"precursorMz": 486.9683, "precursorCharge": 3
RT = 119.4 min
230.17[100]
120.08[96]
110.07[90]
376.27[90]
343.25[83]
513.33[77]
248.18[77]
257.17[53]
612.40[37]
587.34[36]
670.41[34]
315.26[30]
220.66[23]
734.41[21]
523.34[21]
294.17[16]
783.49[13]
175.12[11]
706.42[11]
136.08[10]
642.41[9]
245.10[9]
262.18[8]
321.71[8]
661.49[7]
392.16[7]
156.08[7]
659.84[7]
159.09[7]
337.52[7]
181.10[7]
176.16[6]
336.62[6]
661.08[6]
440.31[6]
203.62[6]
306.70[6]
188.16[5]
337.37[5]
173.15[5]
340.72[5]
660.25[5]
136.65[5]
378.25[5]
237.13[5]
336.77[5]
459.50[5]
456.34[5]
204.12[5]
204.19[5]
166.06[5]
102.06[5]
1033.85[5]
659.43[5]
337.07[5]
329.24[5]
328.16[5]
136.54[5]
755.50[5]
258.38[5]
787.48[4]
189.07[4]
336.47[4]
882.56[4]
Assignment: [+229.1629]-IPM[+15.9949]FIVHK[+229.1629]
ID confidence: very high, 99%
Close rivals: none close
Mods: a TMT 6/10/11-plex tag on the N-terminus, oxidation on M3 and a TMT 6/10/11-plex tag on K8
Chemical formula: C64[13C]8H117N13[15N]2O14S
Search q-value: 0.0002
Species: Mus musculus
Residues the ladder does not order: none
Annotated peaks:
230.17[100] intact tag
120.08[96] imm. F
110.07[90] imm. H
376.27[90] y1
343.25[83] b1
513.33[77] y2
248.18[77] unknown
257.17[53] y2++
612.40[37] y3
587.34[36] b3
670.41[34] b4-CH4SO
315.26[30] a1
220.66[23] unknown
734.41[21] b4
523.34[21] b3-CH4SO
294.17[16] unknown
783.49[13] b5-CH4SO
175.12[11] unknown
706.42[11] a4
136.08[10] unknown
642.41[9] unknown
245.10[9] internal-PM[+15.9949]
262.18[8] unknown
321.71[8] unknown
661.49[7] unknown
392.16[7] internal-PM[+15.9949]F
156.08[7] unknown
659.84[7] unknown
159.09[7] unknown
337.52[7] unknown
181.10[7] unknown
176.16[6] unknown
336.62[6] unknown
661.08[6] unknown
440.31[6] b2
203.62[6] unknown
306.70[6] y3++
188.16[5] unknown
337.37[5] unknown
173.15[5] unknown
340.72[5] unknown
660.25[5] unknown
136.65[5] unknown
378.25[5] unknown
237.13[5] internal-VH
336.77[5] unknown
459.50[5] unknown
456.34[5] unknown
204.12[5] unknown
204.19[5] unknown
166.06[5] unknown
102.06[5] unknown
1033.85[5] unknown
659.43[5] unknown
337.07[5] unknown
329.24[5] unknown
328.16[5] unknown
136.54[5] unknown
755.50[5] unknown
258.38[5] unknown
787.48[4] unknown
189.07[4] unknown
336.47[4] unknown
882.56[4] b6-CH4SO

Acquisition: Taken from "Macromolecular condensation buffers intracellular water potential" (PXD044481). The specimen is from Mus musculus. The sample: material: primary lung fibroblasts; tmt channels: control, hypoosmotic, hyperosmotic, low temperature, high temperature (duplicates) mixed in one run. Digested with trypsin. Peptides were fragmented with HCD and the spectra were recorded on Q Exactive.